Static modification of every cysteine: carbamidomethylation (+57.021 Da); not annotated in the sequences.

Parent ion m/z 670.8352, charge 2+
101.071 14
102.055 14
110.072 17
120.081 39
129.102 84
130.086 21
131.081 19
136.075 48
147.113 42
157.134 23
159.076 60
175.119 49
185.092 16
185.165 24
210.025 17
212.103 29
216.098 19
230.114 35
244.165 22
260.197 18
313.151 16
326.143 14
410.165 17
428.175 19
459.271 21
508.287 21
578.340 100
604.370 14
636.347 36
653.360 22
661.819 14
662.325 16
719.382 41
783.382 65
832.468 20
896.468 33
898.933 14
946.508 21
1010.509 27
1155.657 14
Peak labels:
ion	m/z
y1	175.119
y4	508.287
y5	636.347
y6	783.382
y7	896.468
y8	1010.509
b2	159.076
b3	230.114
y6-64	719.382
y7-64	832.468
y8-64	946.508
b3-18	212.103
b4-18	313.151
b5-17	428.175
a2	131.081
precursor-17^2	662.325
TN internal	216.098
immonium Q	101.071
immonium F	120.081
Match: TGATNIM[Oxidation]QSFVR (confidence 0.99)
Mods: oxidation on M7; Elemental formula: C56H93N17O19S; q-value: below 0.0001; Protein: L-type lectin-like domain-containing protein (Esi_0025_0050, D7FTE2); Location: 68-79; Measured neutral mass: 1339.656 Da

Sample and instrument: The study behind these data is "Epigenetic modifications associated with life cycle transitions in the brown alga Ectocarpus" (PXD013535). Organism(s): Ectocarpus siliculosus. Sample details: strain: Ec32; material: histones from isolated nuclei; extract: acid-extracted histones, SDS-PAGE gel band, protease digest. Protein cleavage by trypsin. Spectra from Q Exactive HF-X, fragmentation method HCD.